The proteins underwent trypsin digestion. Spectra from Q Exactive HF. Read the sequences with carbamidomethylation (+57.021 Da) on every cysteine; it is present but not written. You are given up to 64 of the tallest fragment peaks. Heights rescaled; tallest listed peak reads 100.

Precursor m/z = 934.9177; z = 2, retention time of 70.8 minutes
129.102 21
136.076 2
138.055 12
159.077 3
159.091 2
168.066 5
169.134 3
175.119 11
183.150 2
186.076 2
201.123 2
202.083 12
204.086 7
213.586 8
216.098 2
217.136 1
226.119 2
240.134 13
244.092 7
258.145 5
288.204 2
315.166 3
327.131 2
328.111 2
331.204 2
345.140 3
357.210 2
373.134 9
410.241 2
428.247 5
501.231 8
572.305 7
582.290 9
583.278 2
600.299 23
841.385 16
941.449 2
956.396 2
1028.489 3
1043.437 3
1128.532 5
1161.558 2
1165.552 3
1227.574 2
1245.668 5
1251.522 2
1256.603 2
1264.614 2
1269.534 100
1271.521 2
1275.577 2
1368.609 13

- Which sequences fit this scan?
  GN(deam)AEKVPESDMWWYR
Probability: 0.95

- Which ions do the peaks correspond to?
  175.119 (y1), 841.385 (y5), 956.396 (y6), 1043.437 (y7), 1269.534 (y9), 1368.609 (y10), 244.092 (b3), 373.134 (b4), 501.231 (b5), 600.299 (b6), 1251.522 (y9-H2O), 582.290 (b6-H2O), 583.278 (b6-NH3), 216.098 (a3), 345.140 (a4), 572.305 (a6), 240.134 (internal EK-H2O), 258.145 (internal EK), 357.210 (internal EKV), 428.247 (internal AEKV), 136.076 (immonium Y), 159.091 (immonium W)

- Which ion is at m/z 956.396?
  The ion observed at m/z 956.396 is y6. It represents the last 6 residues (DMWWYR), charge 1+.

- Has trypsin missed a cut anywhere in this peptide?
  Count: 1. Location: after K5.